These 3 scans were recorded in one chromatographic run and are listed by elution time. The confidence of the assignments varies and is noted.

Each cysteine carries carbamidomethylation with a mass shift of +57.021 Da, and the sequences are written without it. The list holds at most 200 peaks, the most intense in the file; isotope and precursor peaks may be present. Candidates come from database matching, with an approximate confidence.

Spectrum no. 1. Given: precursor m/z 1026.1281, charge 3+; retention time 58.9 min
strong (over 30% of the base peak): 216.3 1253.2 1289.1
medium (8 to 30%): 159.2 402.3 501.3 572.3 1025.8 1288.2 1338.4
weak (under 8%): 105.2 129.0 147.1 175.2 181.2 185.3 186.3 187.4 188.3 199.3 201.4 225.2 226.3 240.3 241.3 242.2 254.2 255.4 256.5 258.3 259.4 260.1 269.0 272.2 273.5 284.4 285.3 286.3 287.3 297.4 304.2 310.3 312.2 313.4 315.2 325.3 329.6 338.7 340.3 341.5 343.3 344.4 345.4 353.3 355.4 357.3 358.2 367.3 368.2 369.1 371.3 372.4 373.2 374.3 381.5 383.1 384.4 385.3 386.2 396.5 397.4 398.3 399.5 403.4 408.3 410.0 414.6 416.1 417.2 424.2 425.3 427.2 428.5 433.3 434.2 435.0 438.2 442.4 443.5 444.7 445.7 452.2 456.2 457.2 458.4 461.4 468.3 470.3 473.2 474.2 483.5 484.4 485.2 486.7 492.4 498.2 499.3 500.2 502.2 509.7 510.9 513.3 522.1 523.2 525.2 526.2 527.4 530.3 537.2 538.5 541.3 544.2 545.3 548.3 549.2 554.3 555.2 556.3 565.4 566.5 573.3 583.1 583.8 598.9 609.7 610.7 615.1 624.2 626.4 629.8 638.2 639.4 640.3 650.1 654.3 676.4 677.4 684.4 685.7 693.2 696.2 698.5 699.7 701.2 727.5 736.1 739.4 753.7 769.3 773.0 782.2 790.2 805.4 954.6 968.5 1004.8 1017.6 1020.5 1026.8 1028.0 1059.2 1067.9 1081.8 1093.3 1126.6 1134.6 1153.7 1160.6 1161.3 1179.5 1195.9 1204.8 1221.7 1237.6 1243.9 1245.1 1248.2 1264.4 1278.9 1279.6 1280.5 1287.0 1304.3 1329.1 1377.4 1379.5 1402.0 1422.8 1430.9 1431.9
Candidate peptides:
#1 SQWVAPSSVVLDDEGQN(+0.98)EDDVEKDEER | 0.45
#2 SQWVAPSSVVLDDEGQ(+0.98)NEDDVEKDEER | 0.35
#3 SQWVAPSSVVLDDEGQNEDDVEKDEER picked at isotope +1 | 0.10
Protein: Exosome complex exonuclease RRP44 (Dis3, Q9CSH3)
Marked peaks (first sequence):
y22++ 1253.2
b2 216.3
b3 402.3
y24++ 1338.4
b4 501.3
immonium W 159.2
b5 572.3
y2-H2O 286.3
y5 676.4
y3 433.3
y4 548.3
y2 304.2
b5-H2O 554.3
y21++ 1204.8
b4 isotope 502.2
y1 175.2
b5 isotope 573.3
y3 isotope 434.2
y4 isotope 549.2
y5 isotope 677.4

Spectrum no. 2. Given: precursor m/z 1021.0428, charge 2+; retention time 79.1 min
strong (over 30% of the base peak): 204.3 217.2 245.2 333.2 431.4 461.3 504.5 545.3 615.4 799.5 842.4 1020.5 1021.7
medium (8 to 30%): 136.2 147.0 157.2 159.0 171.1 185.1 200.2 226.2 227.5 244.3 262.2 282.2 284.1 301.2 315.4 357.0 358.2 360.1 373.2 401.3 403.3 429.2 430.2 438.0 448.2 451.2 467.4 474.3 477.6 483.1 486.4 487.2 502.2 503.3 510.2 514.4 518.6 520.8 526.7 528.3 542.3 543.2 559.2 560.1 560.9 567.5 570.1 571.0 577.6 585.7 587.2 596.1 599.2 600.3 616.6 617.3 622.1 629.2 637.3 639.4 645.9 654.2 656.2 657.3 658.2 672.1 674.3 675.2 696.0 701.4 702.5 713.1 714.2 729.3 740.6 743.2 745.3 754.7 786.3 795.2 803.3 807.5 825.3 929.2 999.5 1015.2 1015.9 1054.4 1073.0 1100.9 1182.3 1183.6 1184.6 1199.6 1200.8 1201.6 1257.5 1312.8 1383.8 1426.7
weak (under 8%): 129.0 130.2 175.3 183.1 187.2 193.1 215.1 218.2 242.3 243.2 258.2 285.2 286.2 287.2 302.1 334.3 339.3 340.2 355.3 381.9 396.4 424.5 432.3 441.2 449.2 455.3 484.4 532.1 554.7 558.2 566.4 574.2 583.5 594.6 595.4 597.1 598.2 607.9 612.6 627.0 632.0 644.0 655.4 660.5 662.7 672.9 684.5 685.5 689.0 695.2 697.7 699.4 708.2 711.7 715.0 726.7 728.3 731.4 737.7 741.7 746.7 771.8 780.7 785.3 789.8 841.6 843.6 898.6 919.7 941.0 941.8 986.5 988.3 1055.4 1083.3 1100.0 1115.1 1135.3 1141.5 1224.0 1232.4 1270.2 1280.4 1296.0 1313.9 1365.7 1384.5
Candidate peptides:
#1 ALPFWNEEIVPQIK(+43.01)EGK | 0.90
Calculated monoisotopic mass: 2040.0680 Da | Matched intensity: 24% | Protein: Phosphoglycerate mutase 1 (Pgam1, Q9DBJ1)
Marked peaks:
y7 842.4
y4 504.5
y3 333.2
b5 615.4
y2 204.3
b10 1199.6
immonium W 159.0
b4 429.2
y11 1312.8
y10 1183.6
b3 282.2
y5 617.3
y15++ 929.2
a2 157.2
y4-H2O 486.4
b5 isotope 616.6
b10 isotope 1200.8
a4 401.3
b2 185.1
y1 147.0
y6 745.3
b6 729.3
y12 1426.7
a6 701.4
y10 isotope 1184.6
y11 isotope 1313.9
b7-NH3 841.6
y2-NH3 187.2
y7 isotope 843.6

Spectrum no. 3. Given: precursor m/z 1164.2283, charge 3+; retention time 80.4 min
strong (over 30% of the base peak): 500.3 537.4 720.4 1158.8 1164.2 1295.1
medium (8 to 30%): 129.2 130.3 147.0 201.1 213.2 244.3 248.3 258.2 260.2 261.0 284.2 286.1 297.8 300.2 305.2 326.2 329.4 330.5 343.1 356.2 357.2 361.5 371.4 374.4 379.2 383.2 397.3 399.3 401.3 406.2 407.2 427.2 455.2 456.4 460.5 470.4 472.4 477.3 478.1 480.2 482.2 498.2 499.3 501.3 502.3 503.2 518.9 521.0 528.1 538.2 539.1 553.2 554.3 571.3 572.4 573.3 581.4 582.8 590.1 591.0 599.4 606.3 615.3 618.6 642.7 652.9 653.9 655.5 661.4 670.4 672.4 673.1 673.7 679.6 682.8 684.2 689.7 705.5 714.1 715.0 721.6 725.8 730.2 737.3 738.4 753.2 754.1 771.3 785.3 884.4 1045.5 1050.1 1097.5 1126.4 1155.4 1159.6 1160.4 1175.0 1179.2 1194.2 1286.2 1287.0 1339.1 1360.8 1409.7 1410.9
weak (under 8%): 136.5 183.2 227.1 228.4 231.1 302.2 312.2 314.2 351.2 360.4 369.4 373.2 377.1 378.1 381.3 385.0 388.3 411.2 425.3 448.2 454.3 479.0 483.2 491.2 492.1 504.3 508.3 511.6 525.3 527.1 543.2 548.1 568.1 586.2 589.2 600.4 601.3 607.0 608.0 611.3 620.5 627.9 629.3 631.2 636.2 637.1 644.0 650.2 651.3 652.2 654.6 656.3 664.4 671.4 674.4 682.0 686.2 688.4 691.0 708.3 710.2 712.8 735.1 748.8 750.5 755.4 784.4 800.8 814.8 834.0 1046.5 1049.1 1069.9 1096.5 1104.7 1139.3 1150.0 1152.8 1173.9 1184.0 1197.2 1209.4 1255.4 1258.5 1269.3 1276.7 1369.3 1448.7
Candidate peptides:
#1 VTEAVVATMPEGLTPDLVQEACESELNEATGTK picked at isotope +1 | 0.55
#2 VTEAVVATMPEGLTPDLVQ(+0.98)EACESELNEATGTK | 0.15
#3 none of these | 0.30
Marked peaks (first sequence):
b5 500.3
y7 720.4
y4 406.2
b4 401.3
b7 670.4
y3 305.2
y5 477.3
b6 599.4
b4-H2O 383.2
b6-H2O 581.4
y6 606.3
b5 isotope 501.3
y13++ 705.5
y4 isotope 407.2
y26++ 1410.9
y1 147.0
y13 1409.7
y2 248.3
a3 302.2
b7 isotope 671.4
y20++ 1096.5
b6 isotope 600.4
b3-H2O 312.2
y2-NH3 231.1

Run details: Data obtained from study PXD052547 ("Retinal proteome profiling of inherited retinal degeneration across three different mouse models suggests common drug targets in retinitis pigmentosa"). This one is from Mus musculus. The study profiles the retinal proteome of three inherited retinal degeneration mouse models (rd10, RhoP23H/WT and Rpe65 knockout) against age- and sex-matched wild-type mice to find shared disease pathways and drug targets in retinitis pigmentosa. Cohorts were raised at two institutions and measured in three facilities with data-dependent or data-independent acquisition. The runs here are P23H heterozygous retinas from one data-dependent acquisition cohort. Recorded for this sample: material: retina; genotype: RhoP23H/WT heterozygous; health: retinitis pigmentosa model (autosomal dominant). The proteins underwent trypsin digestion. Data were collected with HCD fragmentation on Orbitrap Fusion Lumos. Fragments were measured at unit resolution, so match them within 0.5 m/z.